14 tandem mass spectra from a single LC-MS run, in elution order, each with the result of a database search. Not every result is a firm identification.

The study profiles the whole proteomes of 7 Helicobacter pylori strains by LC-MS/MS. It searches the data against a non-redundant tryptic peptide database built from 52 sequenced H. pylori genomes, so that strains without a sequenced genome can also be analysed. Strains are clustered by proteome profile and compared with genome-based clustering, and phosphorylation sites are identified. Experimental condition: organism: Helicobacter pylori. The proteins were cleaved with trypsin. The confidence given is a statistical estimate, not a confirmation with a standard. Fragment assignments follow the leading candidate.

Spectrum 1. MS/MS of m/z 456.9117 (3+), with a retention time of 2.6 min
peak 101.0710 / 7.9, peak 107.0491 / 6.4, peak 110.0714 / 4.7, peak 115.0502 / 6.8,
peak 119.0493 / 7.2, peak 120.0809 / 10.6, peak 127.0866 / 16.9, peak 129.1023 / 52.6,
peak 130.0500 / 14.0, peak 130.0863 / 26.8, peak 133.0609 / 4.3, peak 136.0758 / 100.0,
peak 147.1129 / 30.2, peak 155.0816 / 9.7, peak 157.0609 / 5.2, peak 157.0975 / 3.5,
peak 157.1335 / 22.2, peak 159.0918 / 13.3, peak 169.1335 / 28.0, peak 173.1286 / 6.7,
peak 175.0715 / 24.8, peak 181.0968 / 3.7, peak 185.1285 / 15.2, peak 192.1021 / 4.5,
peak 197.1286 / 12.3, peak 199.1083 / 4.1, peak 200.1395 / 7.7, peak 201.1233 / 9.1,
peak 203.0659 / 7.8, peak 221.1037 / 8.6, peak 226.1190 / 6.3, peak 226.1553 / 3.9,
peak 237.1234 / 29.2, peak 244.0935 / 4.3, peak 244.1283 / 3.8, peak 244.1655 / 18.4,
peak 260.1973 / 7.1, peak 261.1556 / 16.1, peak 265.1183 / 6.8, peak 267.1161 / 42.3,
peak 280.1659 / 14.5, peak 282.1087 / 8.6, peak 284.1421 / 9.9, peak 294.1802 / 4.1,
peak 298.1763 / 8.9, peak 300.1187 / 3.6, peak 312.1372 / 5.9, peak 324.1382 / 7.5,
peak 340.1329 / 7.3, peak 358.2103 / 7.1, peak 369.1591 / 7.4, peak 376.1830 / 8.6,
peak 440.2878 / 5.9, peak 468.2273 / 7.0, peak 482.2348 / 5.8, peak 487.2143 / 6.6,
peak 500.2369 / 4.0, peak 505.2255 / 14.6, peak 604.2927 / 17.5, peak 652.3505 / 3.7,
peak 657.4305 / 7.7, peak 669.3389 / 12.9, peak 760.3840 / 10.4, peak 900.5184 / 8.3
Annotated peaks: none
Leading candidate: unknown

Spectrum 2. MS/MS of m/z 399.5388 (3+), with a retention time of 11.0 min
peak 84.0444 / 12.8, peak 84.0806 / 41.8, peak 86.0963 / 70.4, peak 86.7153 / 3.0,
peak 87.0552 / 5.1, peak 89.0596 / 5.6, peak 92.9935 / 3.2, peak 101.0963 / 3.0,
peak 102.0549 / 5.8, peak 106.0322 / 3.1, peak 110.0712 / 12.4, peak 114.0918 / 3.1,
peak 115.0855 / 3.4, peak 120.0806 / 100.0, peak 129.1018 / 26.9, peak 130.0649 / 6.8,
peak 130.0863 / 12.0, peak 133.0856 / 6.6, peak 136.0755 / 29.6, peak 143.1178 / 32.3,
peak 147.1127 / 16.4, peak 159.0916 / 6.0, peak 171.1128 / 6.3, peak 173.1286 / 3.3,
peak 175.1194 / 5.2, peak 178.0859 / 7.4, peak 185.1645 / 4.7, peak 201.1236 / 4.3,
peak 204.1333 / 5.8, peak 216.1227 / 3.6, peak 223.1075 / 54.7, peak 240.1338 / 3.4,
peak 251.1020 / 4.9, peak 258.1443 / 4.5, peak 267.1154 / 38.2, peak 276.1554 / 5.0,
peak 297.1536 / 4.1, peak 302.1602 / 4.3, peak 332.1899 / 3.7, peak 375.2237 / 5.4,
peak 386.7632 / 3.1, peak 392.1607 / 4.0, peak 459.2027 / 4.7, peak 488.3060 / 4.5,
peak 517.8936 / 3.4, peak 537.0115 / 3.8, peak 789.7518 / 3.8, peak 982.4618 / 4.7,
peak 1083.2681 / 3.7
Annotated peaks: none
Leading candidate: none found

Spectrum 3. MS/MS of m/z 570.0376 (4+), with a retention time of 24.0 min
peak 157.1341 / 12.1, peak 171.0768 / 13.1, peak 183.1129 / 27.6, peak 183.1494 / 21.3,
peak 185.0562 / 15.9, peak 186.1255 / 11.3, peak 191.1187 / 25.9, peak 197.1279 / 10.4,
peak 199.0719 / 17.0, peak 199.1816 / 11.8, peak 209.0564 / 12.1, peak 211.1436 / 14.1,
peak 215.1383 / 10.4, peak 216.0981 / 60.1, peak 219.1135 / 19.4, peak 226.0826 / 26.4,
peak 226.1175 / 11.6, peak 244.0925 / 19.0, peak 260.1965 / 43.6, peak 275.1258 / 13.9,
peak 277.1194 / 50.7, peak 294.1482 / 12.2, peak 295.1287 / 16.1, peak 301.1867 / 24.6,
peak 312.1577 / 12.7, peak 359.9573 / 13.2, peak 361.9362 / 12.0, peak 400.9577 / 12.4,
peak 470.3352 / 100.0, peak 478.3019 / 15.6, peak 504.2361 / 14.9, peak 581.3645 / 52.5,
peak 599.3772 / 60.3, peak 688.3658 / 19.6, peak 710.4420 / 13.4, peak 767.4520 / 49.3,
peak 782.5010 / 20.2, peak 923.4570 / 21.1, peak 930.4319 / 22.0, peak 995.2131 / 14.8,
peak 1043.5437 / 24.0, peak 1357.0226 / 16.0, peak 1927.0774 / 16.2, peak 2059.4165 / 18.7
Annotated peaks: none
Leading candidate: unassigned

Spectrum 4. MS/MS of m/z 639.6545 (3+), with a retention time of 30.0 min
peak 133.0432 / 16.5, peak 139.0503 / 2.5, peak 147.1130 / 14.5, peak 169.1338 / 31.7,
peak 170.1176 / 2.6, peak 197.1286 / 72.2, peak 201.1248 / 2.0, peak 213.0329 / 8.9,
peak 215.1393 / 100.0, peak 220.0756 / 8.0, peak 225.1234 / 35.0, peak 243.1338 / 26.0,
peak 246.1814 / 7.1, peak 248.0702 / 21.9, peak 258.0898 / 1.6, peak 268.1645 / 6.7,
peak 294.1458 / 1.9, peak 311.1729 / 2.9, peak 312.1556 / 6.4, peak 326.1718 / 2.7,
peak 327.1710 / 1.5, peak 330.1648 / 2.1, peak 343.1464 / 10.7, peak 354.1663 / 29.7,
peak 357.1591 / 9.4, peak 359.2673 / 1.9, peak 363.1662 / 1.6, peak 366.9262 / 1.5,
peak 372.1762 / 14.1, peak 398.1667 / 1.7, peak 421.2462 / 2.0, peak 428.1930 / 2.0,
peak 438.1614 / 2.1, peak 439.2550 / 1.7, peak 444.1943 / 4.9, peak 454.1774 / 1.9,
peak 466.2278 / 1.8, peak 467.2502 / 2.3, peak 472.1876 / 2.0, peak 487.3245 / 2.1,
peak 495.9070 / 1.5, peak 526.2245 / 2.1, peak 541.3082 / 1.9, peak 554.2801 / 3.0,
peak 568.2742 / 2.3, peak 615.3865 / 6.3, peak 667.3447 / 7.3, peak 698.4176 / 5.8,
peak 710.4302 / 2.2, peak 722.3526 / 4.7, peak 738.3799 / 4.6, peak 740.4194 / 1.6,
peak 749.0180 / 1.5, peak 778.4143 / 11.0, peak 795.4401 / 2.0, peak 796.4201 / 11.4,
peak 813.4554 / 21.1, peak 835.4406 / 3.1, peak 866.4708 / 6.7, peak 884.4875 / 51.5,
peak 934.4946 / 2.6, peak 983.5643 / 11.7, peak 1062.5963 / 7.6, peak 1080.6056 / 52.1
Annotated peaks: none
Leading candidate: none found

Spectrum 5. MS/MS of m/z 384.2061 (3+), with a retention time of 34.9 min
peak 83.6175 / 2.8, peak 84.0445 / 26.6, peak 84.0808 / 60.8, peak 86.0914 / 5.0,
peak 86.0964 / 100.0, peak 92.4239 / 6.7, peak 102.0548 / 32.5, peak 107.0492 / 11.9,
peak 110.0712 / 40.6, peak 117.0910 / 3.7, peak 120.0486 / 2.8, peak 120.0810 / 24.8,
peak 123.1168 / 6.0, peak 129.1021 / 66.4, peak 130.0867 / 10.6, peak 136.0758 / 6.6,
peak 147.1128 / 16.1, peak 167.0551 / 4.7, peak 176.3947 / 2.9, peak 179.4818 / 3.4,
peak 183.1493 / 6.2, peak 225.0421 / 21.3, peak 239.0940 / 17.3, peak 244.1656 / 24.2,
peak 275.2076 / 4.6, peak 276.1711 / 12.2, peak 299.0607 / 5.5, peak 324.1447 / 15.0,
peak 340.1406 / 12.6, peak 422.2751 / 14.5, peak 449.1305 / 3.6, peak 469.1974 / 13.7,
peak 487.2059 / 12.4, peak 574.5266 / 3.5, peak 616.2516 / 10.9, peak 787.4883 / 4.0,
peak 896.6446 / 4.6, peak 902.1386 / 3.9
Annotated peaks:
| m/z | ion |
|---|---|
| 147.1128 | y1 |
| 275.2076 | y2 |
| 422.2751 | y3 |
| 324.1447 | b2 |
| 487.2059 | b3 |
| 616.2516 | b4 |
| 129.1021 | y1-H2O |
| 130.0867 | y1-NH3 |
| 469.1974 | b3-H2O |
| 276.1711 | FK internal |
| 84.0445 | E-H2O immonium |
| 84.0808 | K-NH3 immonium |
| 86.0964 | L/I immonium |
| 102.0548 | E immonium |
| 110.0712 | H immonium |
| 120.0810 | F immonium |
| 136.0758 | Y immonium |
Leading candidate: HWYELFKK [0.95]

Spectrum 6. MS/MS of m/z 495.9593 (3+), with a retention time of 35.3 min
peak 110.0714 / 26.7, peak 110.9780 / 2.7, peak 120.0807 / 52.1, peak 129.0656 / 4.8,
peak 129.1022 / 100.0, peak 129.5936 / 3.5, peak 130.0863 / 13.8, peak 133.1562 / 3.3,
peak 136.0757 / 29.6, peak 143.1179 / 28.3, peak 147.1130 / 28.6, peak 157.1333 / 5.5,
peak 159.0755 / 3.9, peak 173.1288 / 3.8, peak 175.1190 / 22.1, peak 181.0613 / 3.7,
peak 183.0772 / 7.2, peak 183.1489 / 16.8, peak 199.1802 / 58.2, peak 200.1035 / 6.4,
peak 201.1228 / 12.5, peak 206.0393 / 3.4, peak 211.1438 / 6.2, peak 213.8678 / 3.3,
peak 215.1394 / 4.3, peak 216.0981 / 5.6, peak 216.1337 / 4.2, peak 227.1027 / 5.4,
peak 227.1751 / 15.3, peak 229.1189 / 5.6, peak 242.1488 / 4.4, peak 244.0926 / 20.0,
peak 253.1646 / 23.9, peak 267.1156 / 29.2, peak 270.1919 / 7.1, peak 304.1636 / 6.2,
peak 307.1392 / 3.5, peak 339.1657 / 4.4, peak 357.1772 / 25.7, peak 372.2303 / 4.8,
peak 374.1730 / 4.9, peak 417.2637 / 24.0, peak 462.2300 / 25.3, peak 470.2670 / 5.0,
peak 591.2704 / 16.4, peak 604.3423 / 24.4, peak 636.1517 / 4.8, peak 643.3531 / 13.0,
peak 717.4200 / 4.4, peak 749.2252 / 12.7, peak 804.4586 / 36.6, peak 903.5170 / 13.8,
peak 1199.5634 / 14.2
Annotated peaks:
| m/z | ion |
|---|---|
| 147.1130 | y1 |
| 604.3423 | y5 |
| 717.4200 | y6 |
| 804.4586 | y7 |
| 903.5170 | y8 |
| 227.1751 | b2 |
| 470.2670 | b4 |
| 129.1022 | y1-H2O |
| 130.0863 | y1-NH3 |
| 129.5936 | y2-NH3++ |
| 372.2303 | y3-NH3 |
| 199.1802 | a2 |
| 357.1772 | LQD internal |
Leading candidate: LLQDIVSISQNKK [0.99]

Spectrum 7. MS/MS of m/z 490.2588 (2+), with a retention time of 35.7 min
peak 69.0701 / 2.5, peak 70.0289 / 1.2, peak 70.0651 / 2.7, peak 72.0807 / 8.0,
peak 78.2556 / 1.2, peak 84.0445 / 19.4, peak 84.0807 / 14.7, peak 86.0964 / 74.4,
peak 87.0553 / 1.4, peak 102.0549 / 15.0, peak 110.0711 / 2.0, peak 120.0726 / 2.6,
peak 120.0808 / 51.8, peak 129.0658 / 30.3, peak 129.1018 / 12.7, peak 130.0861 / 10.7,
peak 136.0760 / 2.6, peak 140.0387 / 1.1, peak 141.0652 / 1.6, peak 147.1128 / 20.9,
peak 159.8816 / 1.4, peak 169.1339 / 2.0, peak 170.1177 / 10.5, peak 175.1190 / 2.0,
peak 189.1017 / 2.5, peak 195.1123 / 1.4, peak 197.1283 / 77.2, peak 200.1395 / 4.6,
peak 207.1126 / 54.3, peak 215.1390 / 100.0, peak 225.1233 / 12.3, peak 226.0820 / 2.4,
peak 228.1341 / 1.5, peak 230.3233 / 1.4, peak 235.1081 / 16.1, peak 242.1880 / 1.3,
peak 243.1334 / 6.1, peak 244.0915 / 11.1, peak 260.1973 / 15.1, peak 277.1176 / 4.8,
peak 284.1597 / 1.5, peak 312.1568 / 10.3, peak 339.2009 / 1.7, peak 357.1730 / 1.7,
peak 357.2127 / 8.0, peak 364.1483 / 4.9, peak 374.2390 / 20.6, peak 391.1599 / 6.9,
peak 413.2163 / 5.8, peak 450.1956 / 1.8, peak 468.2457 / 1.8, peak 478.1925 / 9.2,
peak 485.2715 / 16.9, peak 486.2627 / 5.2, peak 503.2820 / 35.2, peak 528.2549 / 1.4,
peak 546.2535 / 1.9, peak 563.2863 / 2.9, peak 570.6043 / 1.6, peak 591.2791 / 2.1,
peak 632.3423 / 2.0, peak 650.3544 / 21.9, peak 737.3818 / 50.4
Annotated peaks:
| m/z | ion |
|---|---|
| 147.1128 | y1 |
| 260.1973 | y2 |
| 374.2390 | y3 |
| 503.2820 | y4 |
| 650.3544 | y5 |
| 737.3818 | y6 |
| 243.1334 | b2 |
| 129.1018 | y1-H2O |
| 130.0861 | y1-NH3 |
| 242.1880 | y2-H2O |
| 357.2127 | y3-NH3 |
| 485.2715 | y4-H2O |
| 632.3423 | y5-H2O |
| 225.1233 | b2-H2O |
| 312.1568 | b3-H2O |
| 102.0549 | a1 |
| 215.1390 | a2 |
| 200.1395 | NL-CO internal |
| 207.1126 | SF-CO internal |
| 226.0820 | EN-H2O internal |
| 228.1341 | NL internal |
| 235.1081 | SF internal |
| 244.0915 | EN internal |
| 277.1176 | FE internal |
| 364.1483 | SFE internal |
| 391.1599 | FEN internal |
| 478.1925 | SFEN internal |
| 84.0445 | E-H2O immonium |
| 84.0807 | K-NH3 immonium |
| 86.0964 | L/I immonium |
| 87.0553 | N immonium |
| 120.0808 | F immonium |
Leading candidate: EISFENLK [0.98]

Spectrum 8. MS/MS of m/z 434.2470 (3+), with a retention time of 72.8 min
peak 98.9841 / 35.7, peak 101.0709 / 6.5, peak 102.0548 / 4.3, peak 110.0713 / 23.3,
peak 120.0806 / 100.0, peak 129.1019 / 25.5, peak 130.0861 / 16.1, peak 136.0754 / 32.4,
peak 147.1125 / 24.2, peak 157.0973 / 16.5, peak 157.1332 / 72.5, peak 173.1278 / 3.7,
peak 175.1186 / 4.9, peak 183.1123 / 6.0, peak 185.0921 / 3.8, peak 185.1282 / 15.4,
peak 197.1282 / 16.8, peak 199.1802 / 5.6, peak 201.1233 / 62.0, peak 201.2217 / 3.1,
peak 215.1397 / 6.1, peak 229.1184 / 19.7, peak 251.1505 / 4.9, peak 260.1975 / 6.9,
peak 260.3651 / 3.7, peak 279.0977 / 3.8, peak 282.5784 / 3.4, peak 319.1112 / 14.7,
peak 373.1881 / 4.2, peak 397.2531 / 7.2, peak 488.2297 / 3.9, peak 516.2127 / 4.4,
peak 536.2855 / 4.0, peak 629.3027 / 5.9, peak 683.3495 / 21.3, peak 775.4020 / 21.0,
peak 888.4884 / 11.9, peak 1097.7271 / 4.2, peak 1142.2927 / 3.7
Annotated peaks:
| m/z | ion |
|---|---|
| 147.1125 | y1 |
| 260.1975 | y2 |
| 397.2531 | y3 |
| 775.4020 | y6 |
| 888.4884 | y7 |
| 185.1282 | b2 |
| 129.1019 | y1-H2O |
| 130.0861 | y1-NH3 |
| 157.1332 | a2 |
| 101.0709 | Q immonium |
| 110.0713 | H immonium |
| 136.0754 | Y immonium |
Leading candidate: ALDIISQYHLK [0.95]

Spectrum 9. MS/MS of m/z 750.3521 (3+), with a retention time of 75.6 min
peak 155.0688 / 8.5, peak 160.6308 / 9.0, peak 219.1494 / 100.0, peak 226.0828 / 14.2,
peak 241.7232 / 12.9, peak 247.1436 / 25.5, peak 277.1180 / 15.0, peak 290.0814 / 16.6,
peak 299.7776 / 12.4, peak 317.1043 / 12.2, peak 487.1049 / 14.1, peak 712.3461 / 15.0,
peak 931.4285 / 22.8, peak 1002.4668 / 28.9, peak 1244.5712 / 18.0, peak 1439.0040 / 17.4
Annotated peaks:
| m/z | ion |
|---|---|
| 931.4285 | y8 |
| 1002.4668 | y9 |
| 1244.5712 | y11 |
| 247.1436 | b2 |
| 219.1494 | a2 |
| 277.1180 | FE internal |
| 290.0814 | EC[Carbamidomethyl] internal |
Leading candidate: VFEC[Carbamidomethyl]LNELNQAC[Carbamidomethyl]SASHLEK [0.60]

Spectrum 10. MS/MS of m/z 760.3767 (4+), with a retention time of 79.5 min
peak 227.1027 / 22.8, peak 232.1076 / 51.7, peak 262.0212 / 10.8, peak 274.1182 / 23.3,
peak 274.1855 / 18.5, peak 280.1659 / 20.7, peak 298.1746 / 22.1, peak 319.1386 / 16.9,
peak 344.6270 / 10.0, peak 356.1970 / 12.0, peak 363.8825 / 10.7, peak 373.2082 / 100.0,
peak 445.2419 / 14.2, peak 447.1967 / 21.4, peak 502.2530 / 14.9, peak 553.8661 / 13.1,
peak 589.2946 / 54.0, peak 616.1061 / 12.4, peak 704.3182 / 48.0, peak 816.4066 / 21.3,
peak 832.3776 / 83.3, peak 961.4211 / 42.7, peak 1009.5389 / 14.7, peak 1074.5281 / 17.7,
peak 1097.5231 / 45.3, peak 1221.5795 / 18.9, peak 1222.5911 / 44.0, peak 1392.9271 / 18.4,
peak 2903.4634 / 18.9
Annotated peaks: none
Leading candidate: unknown

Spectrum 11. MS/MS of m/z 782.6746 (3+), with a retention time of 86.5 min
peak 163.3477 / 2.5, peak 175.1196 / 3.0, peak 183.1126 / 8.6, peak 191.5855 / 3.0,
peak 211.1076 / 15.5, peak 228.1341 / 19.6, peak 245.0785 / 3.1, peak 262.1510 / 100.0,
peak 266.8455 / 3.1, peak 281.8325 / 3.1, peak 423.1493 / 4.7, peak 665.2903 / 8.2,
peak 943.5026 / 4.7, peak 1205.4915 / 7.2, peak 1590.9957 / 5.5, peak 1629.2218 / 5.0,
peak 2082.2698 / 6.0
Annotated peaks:
| m/z | ion |
|---|---|
| 175.1196 | y1 |
| 262.1510 | y2 |
| 665.2903 | y6 |
| 228.1341 | b2 |
| 1205.4915 | y11-NH3 |
| 211.1076 | b2-NH3 |
| 245.0785 | DE internal |
Leading candidate: INNDEFFMIGDNRDNSSDSR [0.60]

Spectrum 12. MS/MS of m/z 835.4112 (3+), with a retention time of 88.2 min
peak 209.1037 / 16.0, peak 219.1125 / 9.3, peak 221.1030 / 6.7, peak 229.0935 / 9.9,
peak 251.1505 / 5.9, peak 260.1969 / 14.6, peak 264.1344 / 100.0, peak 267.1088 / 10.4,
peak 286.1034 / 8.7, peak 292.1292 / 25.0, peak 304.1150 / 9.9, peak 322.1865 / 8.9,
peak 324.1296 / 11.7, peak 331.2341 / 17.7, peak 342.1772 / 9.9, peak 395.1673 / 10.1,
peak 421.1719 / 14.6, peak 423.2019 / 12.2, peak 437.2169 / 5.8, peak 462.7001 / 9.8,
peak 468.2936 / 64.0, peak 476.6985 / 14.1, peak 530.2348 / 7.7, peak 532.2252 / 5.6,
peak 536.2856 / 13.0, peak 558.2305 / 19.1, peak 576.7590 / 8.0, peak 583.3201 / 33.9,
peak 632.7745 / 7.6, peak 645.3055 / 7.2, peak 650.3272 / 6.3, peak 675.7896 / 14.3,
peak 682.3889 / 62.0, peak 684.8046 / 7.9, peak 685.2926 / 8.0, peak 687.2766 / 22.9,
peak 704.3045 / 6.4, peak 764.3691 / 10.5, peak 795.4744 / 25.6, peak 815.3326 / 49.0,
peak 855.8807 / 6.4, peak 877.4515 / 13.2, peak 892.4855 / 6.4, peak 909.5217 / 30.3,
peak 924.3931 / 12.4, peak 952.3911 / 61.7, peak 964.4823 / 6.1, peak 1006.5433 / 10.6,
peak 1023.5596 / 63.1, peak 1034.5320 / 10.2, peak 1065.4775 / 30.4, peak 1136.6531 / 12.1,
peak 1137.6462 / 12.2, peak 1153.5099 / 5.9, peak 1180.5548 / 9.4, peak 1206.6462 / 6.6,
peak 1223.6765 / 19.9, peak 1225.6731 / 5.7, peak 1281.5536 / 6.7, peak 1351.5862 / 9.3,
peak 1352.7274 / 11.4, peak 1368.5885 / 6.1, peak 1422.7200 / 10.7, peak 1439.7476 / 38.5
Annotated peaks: none
Leading candidate: none found

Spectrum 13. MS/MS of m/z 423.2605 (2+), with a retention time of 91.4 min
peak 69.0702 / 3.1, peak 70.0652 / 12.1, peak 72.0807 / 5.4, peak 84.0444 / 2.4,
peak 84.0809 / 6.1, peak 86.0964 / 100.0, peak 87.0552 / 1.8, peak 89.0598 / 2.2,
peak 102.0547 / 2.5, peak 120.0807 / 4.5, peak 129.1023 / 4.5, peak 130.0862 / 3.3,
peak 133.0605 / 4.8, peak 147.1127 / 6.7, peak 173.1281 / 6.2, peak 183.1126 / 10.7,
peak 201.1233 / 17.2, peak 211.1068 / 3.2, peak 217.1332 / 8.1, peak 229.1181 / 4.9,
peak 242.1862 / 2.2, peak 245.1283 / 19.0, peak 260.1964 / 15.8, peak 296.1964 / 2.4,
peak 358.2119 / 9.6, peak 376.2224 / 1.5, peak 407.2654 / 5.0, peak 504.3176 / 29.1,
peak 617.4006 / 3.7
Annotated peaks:
| m/z | ion |
|---|---|
| 147.1127 | y1 |
| 260.1964 | y2 |
| 407.2654 | y3 |
| 504.3176 | y4 |
| 617.4006 | y5 |
| 229.1181 | b2 |
| 129.1023 | y1-H2O |
| 130.0862 | y1-NH3 |
| 242.1862 | y2-H2O |
| 211.1068 | b2-H2O |
| 102.0547 | a1 |
| 201.1233 | a2 |
| 217.1332 | PF-CO internal |
| 245.1283 | PF internal |
| 358.2119 | IPF internal |
| 70.0652 | P immonium |
| 72.0807 | V immonium |
| 84.0444 | E-H2O immonium |
| 84.0809 | K-NH3 immonium |
| 86.0964 | L/I immonium |
| 120.0807 | F immonium |
Leading candidate: EVIPFLK [0.95]

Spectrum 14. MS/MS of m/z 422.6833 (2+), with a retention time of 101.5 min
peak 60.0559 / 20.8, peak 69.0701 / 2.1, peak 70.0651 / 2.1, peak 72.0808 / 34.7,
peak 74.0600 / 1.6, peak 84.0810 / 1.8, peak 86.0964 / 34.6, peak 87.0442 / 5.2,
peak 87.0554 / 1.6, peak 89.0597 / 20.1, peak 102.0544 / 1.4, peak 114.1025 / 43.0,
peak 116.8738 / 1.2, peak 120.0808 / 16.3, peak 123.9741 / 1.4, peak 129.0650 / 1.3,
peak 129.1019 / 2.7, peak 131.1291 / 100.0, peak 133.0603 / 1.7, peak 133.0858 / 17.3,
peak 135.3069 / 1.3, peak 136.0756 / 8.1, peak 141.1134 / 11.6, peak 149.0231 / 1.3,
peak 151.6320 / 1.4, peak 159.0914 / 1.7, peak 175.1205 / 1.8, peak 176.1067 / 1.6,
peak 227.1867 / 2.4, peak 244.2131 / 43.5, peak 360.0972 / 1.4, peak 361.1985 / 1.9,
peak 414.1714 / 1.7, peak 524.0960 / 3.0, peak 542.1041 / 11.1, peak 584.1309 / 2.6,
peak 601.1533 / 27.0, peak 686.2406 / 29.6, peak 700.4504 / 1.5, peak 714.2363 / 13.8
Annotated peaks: none
Leading candidate: no reliable match